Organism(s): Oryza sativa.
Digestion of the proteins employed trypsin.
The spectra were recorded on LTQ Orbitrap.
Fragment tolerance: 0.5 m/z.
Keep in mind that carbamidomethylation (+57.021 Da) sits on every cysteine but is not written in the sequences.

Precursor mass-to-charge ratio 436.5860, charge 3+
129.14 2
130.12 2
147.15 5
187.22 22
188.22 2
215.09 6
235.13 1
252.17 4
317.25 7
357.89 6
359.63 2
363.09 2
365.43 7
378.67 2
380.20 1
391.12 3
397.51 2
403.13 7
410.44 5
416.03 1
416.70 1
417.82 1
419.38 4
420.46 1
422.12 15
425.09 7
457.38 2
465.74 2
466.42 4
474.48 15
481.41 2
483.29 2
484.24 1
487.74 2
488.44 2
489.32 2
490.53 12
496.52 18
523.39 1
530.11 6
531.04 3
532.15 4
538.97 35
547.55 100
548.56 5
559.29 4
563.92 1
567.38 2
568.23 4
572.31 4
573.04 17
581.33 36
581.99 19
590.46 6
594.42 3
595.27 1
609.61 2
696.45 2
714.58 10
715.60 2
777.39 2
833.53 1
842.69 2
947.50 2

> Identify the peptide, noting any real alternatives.
TINHKPKGDAVK, confident

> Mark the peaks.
{"147.15": "y1", "317.25": "y3", "489.32": "y5", "714.58": "y7", "357.89": "y7^2+", "842.69": "y8", "422.12": "y8^2+", "490.53": "y9^2+", "547.55": "y10^2+", "215.09": "b2", "466.42": "b4", "594.42": "b5", "410.44": "b7^2+", "496.52": "b9^2+", "581.33": "b11^2+", "129.14": "y1-H2O", "696.45": "y7-H2O", "187.22": "a2", "595.27": "b5 M+1", "715.60": "y7 M+1"}